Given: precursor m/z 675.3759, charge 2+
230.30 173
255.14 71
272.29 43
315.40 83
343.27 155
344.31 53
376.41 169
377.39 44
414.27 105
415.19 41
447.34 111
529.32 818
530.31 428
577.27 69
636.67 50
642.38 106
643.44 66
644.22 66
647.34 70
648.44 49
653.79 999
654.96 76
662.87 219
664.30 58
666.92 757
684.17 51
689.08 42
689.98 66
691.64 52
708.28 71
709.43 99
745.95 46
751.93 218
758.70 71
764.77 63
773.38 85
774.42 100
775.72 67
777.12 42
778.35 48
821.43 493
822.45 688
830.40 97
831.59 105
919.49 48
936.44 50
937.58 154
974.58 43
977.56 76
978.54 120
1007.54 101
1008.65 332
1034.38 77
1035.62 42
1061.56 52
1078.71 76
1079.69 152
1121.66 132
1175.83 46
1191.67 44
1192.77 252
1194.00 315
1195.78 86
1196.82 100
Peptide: (+229.16)-LADIMGFTPR (99%)
Modifications: a TMT 6/10/11-plex tag on the N-terminus | Elemental formula: C58[13C]4H101N14[15N]O16S | Calculated mass: 1348.7376 Da | Precursor error: -0.3 ppm | Intensity explained: 27% | Taxon: Paratrimastix pyriformis | Observed mass: 1348.737 Da
Assigned peaks: 529.32 = b3, 821.43 = y7, 343.27 = b1, 642.38 = b4, 414.27 = b2, 1007.54 = y9, 830.40 = b6, 773.38 = b5, 315.40 = a1, 977.56 = b7, 1078.71 = b8, 708.28 = y6, 255.14 = y2-NH3, 577.27 = y5, 1061.56 = b8-NH3, 936.44 = y8, 919.49 = y8-NH3, 272.29 = y2, 415.19 = b2 M+1

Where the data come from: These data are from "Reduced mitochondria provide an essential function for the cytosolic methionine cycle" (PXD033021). Sample: Paratrimastix pyriformis. Experimental condition: material: cells; tmt channels: differential centrifugation subcellular fractions (LOPIT). For digestion, trypsin was used. Data were collected with CID fragmentation on Orbitrap Fusion. MS2 resolution: low (0.5 m/z tolerance).